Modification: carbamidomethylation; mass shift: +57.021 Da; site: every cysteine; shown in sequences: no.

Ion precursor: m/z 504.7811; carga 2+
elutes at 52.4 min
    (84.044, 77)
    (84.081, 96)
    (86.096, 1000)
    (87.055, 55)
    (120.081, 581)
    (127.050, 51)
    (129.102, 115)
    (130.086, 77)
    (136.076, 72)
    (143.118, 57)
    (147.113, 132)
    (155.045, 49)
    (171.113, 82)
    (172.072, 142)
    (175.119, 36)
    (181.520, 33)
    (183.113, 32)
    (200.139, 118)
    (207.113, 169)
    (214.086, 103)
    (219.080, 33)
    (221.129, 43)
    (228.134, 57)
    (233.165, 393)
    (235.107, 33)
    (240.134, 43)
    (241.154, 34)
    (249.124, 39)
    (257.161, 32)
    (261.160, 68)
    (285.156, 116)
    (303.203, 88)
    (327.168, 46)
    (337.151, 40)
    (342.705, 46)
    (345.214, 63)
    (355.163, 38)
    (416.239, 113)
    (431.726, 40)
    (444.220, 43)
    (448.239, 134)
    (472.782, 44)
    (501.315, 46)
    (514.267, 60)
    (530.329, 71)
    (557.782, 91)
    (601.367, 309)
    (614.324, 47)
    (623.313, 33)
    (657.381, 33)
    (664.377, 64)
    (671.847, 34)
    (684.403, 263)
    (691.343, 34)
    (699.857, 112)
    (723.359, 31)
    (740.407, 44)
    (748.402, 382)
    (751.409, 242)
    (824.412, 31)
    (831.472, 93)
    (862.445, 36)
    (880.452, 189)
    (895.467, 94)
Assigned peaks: 147.113 is y1 | 303.203 is y3 | 530.329 is y5 | 601.367 is y6 | 748.402 is y7 | 895.467 is y8 | 448.239 is y8²⁺ | 261.160 is b2 | 862.445 is b8 | 129.102 is y1-H2O | 130.086 is y1-NH3 | 684.403 is y7-CH4SO | 831.472 is y8-CH4SO | 416.239 is y8-CH4SO²⁺ | 233.165 is a2 | 472.782 is p-CH4SO²⁺ | 143.118 is IG-CO internal | 171.113 is IG internal | 200.139 is NI-CO internal | 219.080 is M[Oxidation]A internal | 228.134 is NI internal | 285.156 is NIG internal | 84.081 is immonium K-NH3 | 86.096 is immonium L/I | 87.055 is immonium N | 120.081 is immonium F
Best hit: LFM[Oxidation]ANIGVK 0.99
PTMs: oxidation on M3
Formula: C46H77N11O12S
Calculated mass: 1007.5474 Da
Mass error: +0.3 ppm
Share of listed intensity explained: 66%
From protein: Uncharacterized protein (KIW84_057006, A0A9D5AHJ7)
Protein positions: 113-121
Taxon: Pisum sativum
Neutral mass: 1007.548 Da
Order not fixed by the main ion series: N5-I6, G7-V8

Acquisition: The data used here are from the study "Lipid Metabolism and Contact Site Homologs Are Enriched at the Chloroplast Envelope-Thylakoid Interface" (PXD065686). The sample under study is from Lathyrus oleraceus. Recorded for this sample: material: chloroplast membrane fraction; extract: sucrose gradient membrane fraction, in-gel tryptic digest. Protein digestion was performed with trypsin. Mass spectrometer used: Orbitrap Eclipse.